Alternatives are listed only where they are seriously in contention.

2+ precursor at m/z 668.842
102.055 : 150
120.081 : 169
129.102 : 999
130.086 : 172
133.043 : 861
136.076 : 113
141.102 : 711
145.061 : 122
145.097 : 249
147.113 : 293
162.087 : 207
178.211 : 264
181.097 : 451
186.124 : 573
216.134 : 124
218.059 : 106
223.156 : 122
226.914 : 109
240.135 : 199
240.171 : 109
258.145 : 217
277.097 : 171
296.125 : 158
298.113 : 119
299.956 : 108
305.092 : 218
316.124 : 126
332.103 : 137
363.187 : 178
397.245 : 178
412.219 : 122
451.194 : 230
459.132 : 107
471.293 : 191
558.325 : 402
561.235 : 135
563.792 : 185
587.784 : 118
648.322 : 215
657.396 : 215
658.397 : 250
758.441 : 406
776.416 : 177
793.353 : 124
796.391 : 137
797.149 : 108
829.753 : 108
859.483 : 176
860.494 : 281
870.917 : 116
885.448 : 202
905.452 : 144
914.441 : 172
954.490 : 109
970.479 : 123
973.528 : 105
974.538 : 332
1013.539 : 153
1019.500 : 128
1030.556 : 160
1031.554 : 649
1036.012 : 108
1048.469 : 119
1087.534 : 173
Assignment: not identified
Measured neutral mass: 1335.669 Da

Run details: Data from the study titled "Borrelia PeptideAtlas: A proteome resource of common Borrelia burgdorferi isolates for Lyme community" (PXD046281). Sample: Borreliella burgdorferi. The sample: run type: fraction series; strain: B31-5A4; extract: total proteome, high pH reversed-phase fractionation; fraction: fraction 8.